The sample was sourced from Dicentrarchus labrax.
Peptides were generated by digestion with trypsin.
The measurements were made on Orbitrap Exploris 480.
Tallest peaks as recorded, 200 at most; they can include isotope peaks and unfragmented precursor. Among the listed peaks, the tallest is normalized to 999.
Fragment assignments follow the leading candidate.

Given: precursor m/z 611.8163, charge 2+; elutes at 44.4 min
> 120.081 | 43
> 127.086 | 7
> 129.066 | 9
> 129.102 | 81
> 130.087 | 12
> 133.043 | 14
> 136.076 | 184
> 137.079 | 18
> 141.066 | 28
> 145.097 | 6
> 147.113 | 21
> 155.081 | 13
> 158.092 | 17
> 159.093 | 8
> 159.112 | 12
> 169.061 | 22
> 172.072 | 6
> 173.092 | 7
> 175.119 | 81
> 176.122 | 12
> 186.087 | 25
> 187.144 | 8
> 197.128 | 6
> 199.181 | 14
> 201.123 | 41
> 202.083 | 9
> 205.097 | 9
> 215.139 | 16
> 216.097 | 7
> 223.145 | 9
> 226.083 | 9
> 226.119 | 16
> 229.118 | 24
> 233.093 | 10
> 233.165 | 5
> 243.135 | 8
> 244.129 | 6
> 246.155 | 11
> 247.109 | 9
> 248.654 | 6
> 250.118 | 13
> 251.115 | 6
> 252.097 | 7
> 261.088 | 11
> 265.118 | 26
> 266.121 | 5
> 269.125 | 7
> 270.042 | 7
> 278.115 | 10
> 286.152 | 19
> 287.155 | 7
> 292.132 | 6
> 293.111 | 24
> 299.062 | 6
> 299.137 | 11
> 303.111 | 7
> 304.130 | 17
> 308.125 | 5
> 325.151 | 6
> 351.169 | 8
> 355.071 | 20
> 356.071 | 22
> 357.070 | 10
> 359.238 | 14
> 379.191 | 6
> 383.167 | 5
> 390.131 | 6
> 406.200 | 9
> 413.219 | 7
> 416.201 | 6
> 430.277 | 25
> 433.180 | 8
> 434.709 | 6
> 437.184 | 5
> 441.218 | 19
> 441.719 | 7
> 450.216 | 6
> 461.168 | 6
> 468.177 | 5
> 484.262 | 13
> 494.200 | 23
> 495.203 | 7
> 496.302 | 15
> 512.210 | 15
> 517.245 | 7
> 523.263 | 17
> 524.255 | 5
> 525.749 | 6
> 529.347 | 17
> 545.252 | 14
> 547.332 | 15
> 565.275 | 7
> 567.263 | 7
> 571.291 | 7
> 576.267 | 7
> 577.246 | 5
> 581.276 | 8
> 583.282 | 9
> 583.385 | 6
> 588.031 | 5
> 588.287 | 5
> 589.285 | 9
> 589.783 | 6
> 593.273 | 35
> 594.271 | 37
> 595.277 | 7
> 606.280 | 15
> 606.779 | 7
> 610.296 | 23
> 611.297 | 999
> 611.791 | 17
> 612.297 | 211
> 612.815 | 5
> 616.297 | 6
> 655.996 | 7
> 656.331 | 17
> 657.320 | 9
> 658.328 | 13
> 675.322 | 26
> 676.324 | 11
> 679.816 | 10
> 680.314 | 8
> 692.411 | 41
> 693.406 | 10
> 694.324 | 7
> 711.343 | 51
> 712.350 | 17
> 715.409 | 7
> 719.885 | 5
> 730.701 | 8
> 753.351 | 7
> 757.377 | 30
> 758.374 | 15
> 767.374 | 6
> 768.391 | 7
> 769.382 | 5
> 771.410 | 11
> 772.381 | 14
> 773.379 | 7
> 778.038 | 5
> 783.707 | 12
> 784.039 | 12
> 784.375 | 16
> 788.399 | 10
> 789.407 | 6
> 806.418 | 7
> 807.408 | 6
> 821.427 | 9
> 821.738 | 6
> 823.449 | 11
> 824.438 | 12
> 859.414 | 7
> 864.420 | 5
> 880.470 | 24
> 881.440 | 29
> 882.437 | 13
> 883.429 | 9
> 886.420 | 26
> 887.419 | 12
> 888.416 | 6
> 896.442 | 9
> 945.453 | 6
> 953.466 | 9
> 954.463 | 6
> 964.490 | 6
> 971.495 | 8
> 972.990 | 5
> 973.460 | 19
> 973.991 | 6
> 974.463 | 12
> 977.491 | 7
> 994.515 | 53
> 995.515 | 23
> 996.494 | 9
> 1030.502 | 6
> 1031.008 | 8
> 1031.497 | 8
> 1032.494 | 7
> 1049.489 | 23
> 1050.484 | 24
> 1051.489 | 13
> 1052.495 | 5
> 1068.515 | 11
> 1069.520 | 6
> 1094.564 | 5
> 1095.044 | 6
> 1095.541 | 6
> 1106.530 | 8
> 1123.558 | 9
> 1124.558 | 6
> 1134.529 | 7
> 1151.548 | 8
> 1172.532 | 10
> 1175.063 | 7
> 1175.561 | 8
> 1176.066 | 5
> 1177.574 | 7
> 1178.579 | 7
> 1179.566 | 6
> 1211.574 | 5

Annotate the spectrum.
* 175.119 = y1
* 430.277 = y4
* 529.347 = y5
* 692.411 = y6
* 823.449 = y7
* 880.470 = y8
* 994.515 = y9
* 1123.558 = y10
* 229.118 = b2
* 158.092 = y1-NH3
* 806.418 = y7-NH3
* 977.491 = y9-NH3
* 1106.530 = y10-NH3
* 325.151 = b3-H2O
* 1030.502 = b10-H2O
* 201.123 = a2
* 303.111 = int. NGM
* 136.076 = imm Y
* 137.079 = imm Y isotope
* 176.122 = y1 isotope
* 995.515 = y9 isotope
* 1124.558 = y10 isotope

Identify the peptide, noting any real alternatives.
VENGMYVGVVR
Est. probability: 99%

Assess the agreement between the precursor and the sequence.
+0.4 ppm, based on a calculated m/z of 611.8161.

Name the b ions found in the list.
b2.

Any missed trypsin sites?
No.

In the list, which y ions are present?
y1, y4, y5, y6, y7, y8, y9 and y10.